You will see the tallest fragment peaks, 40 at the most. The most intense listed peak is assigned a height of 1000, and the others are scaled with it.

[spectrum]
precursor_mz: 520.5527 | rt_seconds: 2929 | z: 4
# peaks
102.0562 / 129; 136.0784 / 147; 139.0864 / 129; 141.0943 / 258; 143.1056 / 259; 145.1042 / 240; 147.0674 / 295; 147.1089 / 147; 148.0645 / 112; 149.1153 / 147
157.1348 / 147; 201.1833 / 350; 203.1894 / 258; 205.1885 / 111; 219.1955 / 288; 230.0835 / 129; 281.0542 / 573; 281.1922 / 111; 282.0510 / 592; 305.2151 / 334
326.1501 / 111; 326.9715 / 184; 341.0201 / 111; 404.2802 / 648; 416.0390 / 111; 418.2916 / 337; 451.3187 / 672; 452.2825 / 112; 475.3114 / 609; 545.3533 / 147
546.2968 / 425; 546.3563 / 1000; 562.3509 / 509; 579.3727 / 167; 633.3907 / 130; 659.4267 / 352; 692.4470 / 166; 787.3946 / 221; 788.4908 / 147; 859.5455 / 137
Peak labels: y1 = 451.3187; y2 = 579.3727; y3 = 692.4470; b1 = 404.2802; b2 = 475.3114; b3 = 546.3563; b4 = 659.4267; b5 = 788.4908; y2-NH3 = 562.3509
Proposed peptide: (+304.21)-VAAIEALNDGELQK(+304.21)
Match probability: 99%
Other candidates: none
Modified residues: an iTRAQ 8-plex tag on the N-terminus and an iTRAQ 8-plex tag on K14; Calculated monoisotopic mass: 2078.1833 Da; Explained intensity: 39%; Cleavages seen: 8 of 13; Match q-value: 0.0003; Neutral mass: 2078.182 Da

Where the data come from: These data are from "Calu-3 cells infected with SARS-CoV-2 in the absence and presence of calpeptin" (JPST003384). Taxonomy: Homo sapiens. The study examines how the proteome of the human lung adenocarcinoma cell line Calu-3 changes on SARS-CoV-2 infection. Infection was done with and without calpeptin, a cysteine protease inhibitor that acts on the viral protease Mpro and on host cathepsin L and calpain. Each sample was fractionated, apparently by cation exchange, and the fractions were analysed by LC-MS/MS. The sample: strain: Calu-3; material: cells. Proteolysis was carried out with trypsin. Which instrument? TripleTOF 5600.